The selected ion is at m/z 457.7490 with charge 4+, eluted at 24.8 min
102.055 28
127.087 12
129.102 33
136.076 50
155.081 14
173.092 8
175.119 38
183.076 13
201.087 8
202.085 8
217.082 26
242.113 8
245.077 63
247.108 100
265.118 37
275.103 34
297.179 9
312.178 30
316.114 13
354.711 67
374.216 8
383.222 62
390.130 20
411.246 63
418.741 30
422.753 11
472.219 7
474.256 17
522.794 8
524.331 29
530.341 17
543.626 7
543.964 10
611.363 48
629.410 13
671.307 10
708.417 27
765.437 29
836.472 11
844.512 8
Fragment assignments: y1 +R = 175.12; y4 +NKL = 530.34; y5 +V = 629.41; y7²⁺ +SQ = 422.75; y9²⁺ +AE = 522.79; y14³⁺ = 543.63; b6 = 671.31; b2-NH3 = 183.08; imm(E) = 102.06; y14³⁺ M+1 = 543.96
Possible identities: {"AQERADIAESQVNKLR": "90%"}
Molecular formula: C75H130N26O27 | Monoisotopic mass: 1826.9599 Da | Share of listed intensity explained: 15% | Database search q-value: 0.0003 | Order not fixed by the main ion series: A1-Q2, E3-D6, A8-E9, S10-Q11, N13-L15
Further peaks fit a co-eluting peptide: ISKQEYDEAGPSIVHR/4 at m/z 457.99, with y2 = 312.18; y3 = 411.25; y4 = 524.33; y5 = 611.36; y6 = 708.42; y7 = 765.44; y8 = 836.47

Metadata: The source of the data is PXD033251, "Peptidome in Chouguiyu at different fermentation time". Organism(s): Siniperca chuatsi. The study profiles the peptidome of Chouguiyu, a traditional fermented mandarin fish, after 0, 4 and 8 days of fermentation, with three samples per time point. It aims to identify ACE inhibitory peptides, their precursor proteins, and the microbes whose proteases may form them. Take into account that no protease digestion was applied to these peptides. The mass spectrometer used was Q Exactive HF, with HCD as the fragmentation method.